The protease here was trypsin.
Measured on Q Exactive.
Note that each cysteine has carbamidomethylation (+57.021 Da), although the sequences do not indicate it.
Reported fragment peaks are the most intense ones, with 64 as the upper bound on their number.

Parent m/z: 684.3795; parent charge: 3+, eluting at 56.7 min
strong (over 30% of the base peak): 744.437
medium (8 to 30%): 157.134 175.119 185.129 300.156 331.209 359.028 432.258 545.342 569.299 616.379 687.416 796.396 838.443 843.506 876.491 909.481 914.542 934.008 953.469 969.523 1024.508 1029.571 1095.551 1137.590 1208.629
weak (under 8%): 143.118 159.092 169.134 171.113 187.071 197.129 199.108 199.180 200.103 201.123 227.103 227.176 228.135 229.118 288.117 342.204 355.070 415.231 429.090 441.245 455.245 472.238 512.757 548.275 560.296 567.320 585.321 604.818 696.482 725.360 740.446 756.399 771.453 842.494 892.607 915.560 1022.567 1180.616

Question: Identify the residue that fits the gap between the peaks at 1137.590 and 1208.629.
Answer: The gap comes to 71.039. The residue that fits is alanine (A), residue mass 71.037.

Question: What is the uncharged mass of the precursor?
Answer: 2050.117 Da. Working: subtract the proton mass 1.00728 from the m/z, then multiply by 3.

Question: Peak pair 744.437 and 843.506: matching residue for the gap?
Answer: Gap 99.069: valine (V), residue mass 99.068.

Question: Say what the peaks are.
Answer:
* 175.119 = y1 +R
* 331.209 = y3 +GV
* 432.258 = y4 +T
* 545.342 = y5 +L
* 616.379 = y6 +A
* 687.416 = y7 +A
* 744.437 = y8 +G
* 843.506 = y9 +V
* 914.542 = y10 +A
* 1029.571 = y11 +D
* 876.491 = y18(2+)
* 934.008 = y19(2+) +D
* 969.523 = y20(2+) +A
* 185.129 = b2 +LA
* 300.156 = b3 +D
* 796.396 = b8
* 909.481 = b9 +L
* 455.245 = b9(2+)
* 1022.567 = b10 +L
* 1137.590 = b11 +D
* 569.299 = b11(2+)
* 1208.629 = b12 +A
* 604.818 = b12(2+)
* 415.231 = y4-NH3
* 560.296 = b11-H2O(2+)
* 157.134 = a2
* 143.118 = internal AV-CO
* 171.113 = internal AV
* 187.071 = internal AD
* 199.108 = internal PE-CO
* 199.180 = internal LL-CO
* 200.103 = internal GAA
* 201.123 = internal LD-CO
* 227.103 = internal PE
* 227.176 = internal LL
* 228.135 = internal AVG
* 229.118 = internal LD
* 342.204 = internal LLD

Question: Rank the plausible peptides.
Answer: {"LADGGRPELLDAVGAALTGVR": "very high"}